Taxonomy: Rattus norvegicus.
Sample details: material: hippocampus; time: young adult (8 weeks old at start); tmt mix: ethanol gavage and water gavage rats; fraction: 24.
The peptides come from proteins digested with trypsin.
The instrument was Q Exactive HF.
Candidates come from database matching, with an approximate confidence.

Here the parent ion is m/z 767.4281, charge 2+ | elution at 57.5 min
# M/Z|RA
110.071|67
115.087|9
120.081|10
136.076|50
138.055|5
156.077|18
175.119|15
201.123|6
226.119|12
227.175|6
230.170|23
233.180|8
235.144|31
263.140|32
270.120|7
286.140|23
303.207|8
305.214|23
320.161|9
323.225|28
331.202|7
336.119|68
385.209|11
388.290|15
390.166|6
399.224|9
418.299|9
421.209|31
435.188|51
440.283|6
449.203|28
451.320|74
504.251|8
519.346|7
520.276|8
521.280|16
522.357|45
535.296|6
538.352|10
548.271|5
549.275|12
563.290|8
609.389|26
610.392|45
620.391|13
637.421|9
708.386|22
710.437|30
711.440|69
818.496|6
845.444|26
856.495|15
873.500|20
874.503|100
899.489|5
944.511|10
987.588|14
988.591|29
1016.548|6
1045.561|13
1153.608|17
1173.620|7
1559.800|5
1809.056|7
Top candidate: VYGDIIYTSAK[TMTpro]
Confidence: near certain, 99%
Other candidates: none found
Modifications: a TMTpro tag on K11 | Molecular formula: C65[13C]7H113N13[15N]2O21 | Mass error: +0.4 ppm | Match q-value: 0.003 | Protein: Succinate-semialdehyde dehydrogenase, mitochondrial (Aldh5a1, P51650) | Organism: Rattus norvegicus | Residues the ladder does not order: V1-Y2
Annotated peaks:
- y1 +K[TMTpro], 451.320
- y2 +A, 522.357
- y3 +S, 609.389
- y4 +T, 710.437
- y5 +Y, 873.500
- b2 +VY, 263.140
- b3 +G, 320.161
- b4 +D, 435.188
- b5 +I, 548.271
- a2, 235.144
- a5, 520.276
- GDI internal, 286.140
- YGD internal, 336.119
- GDII internal, 399.224
- YGDI internal, 449.203
- Y immonium, 136.076
- cleaved tag, 305.214